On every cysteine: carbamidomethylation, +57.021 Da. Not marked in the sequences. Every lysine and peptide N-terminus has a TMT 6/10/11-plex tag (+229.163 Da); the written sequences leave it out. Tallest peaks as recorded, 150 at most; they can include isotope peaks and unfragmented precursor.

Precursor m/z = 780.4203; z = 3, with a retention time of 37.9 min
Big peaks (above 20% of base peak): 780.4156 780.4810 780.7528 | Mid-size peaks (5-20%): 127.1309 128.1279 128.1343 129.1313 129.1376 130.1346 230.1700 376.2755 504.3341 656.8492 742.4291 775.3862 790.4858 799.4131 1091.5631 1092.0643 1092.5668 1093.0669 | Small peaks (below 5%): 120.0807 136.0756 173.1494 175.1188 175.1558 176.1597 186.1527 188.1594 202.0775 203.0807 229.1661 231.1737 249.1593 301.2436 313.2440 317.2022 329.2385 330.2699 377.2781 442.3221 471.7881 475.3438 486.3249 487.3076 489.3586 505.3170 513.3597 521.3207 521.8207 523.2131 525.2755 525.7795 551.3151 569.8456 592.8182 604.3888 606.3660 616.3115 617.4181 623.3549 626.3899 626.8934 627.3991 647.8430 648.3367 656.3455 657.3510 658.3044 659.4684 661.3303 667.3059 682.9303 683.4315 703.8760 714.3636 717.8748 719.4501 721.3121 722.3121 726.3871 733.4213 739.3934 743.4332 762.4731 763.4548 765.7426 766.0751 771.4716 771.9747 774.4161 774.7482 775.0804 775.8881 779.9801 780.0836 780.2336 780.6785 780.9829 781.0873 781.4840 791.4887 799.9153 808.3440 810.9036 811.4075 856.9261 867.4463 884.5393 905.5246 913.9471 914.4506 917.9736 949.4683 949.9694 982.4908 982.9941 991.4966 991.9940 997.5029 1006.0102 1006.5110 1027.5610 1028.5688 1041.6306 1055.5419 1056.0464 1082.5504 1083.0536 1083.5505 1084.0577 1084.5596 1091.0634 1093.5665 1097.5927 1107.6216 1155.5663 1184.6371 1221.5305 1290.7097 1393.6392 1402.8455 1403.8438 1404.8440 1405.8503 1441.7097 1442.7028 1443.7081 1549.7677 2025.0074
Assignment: unidentified
Observed mass: 2338.239 Da

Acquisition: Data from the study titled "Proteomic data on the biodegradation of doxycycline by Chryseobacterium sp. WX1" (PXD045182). Taxonomy: Chryseobacterium sp. P567. Experimental condition: strain: WX1; material: cells; time: 24 h; medium: doxycycline degradation medium. The protease used was trypsin. Spectra from Orbitrap Exploris 480, fragmentation method HCD.